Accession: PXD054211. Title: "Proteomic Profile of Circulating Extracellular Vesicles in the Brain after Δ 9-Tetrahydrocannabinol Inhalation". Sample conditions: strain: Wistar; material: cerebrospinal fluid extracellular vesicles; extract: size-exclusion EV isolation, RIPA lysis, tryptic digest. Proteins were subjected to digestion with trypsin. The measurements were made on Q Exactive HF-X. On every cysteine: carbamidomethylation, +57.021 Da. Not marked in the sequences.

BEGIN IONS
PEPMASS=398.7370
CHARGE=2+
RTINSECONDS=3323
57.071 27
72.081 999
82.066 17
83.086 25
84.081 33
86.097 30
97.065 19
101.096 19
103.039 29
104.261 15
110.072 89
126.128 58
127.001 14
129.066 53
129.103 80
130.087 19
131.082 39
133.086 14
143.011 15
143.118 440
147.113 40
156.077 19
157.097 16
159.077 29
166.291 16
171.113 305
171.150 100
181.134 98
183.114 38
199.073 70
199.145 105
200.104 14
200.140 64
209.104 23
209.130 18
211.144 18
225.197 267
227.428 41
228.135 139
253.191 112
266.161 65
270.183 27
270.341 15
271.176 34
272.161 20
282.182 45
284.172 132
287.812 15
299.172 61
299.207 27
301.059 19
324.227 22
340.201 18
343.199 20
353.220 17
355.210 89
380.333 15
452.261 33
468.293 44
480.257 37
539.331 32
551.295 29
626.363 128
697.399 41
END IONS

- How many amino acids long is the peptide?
  8 amino acid residues.

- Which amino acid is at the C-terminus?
  It is lysine (K).

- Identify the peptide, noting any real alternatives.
    VASALAHK, probability 99%

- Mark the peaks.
  Imm-V 72.081; a2 143.118; b2 171.113; y2 284.172; y6 626.363; Imm-H 110.072; y3 355.210; y1-18 129.103; y2-18 266.161; y4 468.293; y7 697.399; y1 147.113; internal-AS-28 131.082; Imm-K-17 84.081; y5 539.331; Imm-L/I 86.097; internal-AS 159.077; internal-AH 209.104; internal-SAL 272.161; internal-ASAL 343.199; y1-17 130.087; y7-18^2 340.201

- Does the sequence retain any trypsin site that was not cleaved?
  No site was missed.

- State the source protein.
  Hemoglobin subunit beta-2 (P11517), residues 138 to 145; number of other genes with the same peptide: 4.

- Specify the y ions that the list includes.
  y1, y2, y3, y4, y5, y6 and y7.

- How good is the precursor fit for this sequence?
  Since the calculated m/z is 398.7374, the error works out to -1.1 ppm.